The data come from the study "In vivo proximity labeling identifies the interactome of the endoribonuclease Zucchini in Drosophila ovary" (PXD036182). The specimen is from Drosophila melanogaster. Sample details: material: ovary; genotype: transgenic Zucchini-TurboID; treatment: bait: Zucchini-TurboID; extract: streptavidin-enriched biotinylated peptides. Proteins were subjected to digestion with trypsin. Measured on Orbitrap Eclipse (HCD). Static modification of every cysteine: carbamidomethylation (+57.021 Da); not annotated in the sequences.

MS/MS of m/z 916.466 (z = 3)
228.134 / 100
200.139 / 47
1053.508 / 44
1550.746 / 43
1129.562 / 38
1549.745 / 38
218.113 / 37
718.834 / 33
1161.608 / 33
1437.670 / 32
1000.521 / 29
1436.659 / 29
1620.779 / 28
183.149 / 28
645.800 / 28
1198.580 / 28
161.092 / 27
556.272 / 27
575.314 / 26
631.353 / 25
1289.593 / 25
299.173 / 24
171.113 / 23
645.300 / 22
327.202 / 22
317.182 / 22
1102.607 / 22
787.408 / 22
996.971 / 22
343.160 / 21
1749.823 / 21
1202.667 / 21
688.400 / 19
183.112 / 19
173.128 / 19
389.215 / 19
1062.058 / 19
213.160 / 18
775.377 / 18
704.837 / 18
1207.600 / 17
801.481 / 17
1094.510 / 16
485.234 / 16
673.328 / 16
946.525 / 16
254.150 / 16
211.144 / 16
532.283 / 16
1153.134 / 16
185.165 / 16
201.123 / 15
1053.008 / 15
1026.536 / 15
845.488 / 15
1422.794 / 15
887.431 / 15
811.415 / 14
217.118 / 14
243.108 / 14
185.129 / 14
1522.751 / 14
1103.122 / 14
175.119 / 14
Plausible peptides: {"NLDPQRYIECFIAEQNLVGVAVGAA": "high, 99%"}
Chemical formula: C121H191N33O38S | Monoisotopic mass: 2746.3749 Da | Intensity explained: 57% | Bonds covered: 14 of 24 | Protein match: transketolase (Tkt, Q9VHN7) | Measured neutral mass: 2746.376 Da | Specificity: one end was not made by the enzyme | Order not shown by the fragments: N1-L2, P4-Y7, Q15-L17, V18-A21
Fragment annotation: b2 = 228.134 | a2 = 200.139 | b12+i = 1550.746 | b9 = 1129.562 | b12 = 1549.745 | y3 = 218.113 | b11^2 = 718.834 | b11+i = 1437.670 | b8 = 1000.521 | b11 = 1436.659 | b13 = 1620.779 | b10^2+i = 645.800 | y2 = 161.092 | b10 = 1289.593 | y4-H2O = 299.173 | VA internal = 171.113 | b10^2 = 645.300 | NLV internal = 327.202 | y4 = 317.182 | PQRYIE internal = 787.408 | b3 = 343.160 | b14 = 1749.823 | LV internal = 213.160 | b12^2 = 775.377 | b21-NH3^2 = 1207.600 | EQNL internal = 485.234 | LV-CO internal = 185.165 | b17^2 = 1053.008 | b7 = 887.431 | QN internal = 243.108 | IA internal = 185.129